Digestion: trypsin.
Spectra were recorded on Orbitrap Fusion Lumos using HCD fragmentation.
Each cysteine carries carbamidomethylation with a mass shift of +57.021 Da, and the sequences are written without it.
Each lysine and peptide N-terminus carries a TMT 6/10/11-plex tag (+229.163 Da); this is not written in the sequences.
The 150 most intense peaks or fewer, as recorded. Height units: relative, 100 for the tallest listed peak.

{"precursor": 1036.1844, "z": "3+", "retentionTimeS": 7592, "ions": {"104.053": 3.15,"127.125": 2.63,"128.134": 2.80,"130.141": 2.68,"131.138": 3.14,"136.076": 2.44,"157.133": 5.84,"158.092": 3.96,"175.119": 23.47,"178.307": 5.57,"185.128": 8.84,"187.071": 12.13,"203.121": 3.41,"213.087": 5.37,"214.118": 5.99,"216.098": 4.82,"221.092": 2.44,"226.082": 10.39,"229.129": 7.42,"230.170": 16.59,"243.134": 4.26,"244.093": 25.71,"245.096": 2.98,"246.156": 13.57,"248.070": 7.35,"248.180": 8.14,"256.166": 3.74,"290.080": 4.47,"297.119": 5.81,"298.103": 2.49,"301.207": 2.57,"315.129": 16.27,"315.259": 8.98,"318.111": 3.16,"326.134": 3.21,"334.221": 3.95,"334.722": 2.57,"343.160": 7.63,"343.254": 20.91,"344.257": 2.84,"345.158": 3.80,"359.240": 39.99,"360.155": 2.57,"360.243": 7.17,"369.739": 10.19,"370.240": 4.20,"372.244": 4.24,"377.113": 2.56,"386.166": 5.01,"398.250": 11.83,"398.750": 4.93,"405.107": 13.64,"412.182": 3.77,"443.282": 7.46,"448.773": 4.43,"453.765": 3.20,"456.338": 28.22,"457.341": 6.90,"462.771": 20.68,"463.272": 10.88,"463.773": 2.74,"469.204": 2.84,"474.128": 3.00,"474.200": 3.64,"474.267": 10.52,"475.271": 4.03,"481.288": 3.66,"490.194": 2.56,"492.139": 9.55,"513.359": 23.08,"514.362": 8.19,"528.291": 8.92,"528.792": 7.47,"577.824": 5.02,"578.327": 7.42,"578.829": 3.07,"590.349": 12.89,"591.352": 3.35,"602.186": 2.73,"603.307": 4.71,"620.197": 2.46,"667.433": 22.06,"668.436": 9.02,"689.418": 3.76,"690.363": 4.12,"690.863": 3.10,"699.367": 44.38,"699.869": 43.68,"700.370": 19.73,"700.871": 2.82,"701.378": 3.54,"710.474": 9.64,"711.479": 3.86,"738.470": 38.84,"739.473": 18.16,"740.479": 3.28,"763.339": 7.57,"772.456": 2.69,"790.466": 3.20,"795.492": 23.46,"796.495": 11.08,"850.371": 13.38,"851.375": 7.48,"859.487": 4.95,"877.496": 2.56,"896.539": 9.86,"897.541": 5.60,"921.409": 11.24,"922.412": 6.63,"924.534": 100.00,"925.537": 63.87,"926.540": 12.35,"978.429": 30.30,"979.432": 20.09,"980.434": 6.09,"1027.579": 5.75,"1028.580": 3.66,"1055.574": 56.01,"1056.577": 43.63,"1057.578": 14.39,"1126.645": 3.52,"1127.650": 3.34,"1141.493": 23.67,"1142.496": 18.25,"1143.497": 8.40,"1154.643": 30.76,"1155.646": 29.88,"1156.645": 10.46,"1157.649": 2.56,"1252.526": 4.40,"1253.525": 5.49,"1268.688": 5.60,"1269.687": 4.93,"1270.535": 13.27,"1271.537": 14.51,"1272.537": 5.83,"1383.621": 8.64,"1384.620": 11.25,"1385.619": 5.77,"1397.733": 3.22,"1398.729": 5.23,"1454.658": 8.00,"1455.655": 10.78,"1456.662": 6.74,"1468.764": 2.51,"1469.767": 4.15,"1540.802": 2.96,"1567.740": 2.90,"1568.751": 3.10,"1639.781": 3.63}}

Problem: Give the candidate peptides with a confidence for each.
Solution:
#1 ILGPGAGEMVNEAALALEYGASCEDIAR	99%

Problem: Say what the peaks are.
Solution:
ion	m/z
M immonium	104.053
reporter	127.125
reporter	128.134
reporter	130.141
reporter	131.138
Y immonium	136.076
AL-CO internal	157.133
y1-NH3	158.092
y1	175.119
AL internal	185.128
GE internal	187.071
VN internal	214.118
GAS internal	216.098
YG internal	221.092
NE-H2O internal	226.082
y2-NH3	229.129
whole tag	230.170
LE internal	243.134
NE internal	244.093
NE internal M+1	245.096
y2	246.156
SC internal	248.070
AAL internal	256.166
CE internal	290.080
NEA-H2O internal	297.119
NEA internal	315.129
a1	315.259
GEM internal	318.111
VNE internal	343.160
b1	343.254
b1 M+1	344.257
MVN internal	345.158
y3	359.240
EMV internal	360.155
y3 M+1	360.243
SCE internal	377.113
NEAA internal	386.166
CED internal	405.107
PGAGE internal	412.182
b2	456.338
b2 M+1	457.341
EMVN internal	474.200
y4	474.267
y4 M+1	475.271
SCED internal	492.139
b3	513.359
b3 M+1	514.362
y5	603.307
b5	667.433
b5 M+1	668.436
a6	710.474
a6 M+1	711.479
b6	738.470
b6 M+1	739.473
b6 M+2	740.479
y6	763.339
b7	795.492
b7 M+1	796.495
y7	850.371
y7 M+1	851.375
a8	896.539
a8 M+1	897.541
y8	921.409
y8 M+1	922.412
b8	924.534
b8 M+1	925.537
b8 M+2	926.540
y9	978.429
y9 M+1	979.432
y9 M+2	980.434
a9	1027.579
a9 M+1	1028.580
b9	1055.574
b9 M+1	1056.577
b9 M+2	1057.578
a10	1126.645
a10 M+1	1127.650
y10	1141.493
y10 M+1	1142.496
y10 M+2	1143.497
b10	1154.643
b10 M+1	1155.646
b10 M+2	1156.645
b10 M+3	1157.649
y11-H2O	1252.526
y11-H2O M+1	1253.525
b11	1268.688
b11 M+1	1269.687
y11	1270.535
y11 M+1	1271.537
y11 M+2	1272.537
y12	1383.621
y12 M+1	1384.620
y12 M+2	1385.619
b12	1397.733
b12 M+1	1398.729
y13	1454.658
y13 M+1	1455.655
y13 M+2	1456.662
b13	1468.764
b13 M+1	1469.767
y14	1567.740
y14 M+1	1568.751

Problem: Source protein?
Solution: Dihydrolipoyl dehydrogenase, mitochondrial (Dld, O08749), residues 455 to 482.

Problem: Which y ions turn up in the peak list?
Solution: y1, y2, y3, y4, y5, y6, y7, y8, y9, y10, y11, y12, y13 and y14.

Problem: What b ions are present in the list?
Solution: b1, b2, b3, b5, b6, b7, b8, b9, b10, b11, b12 and b13.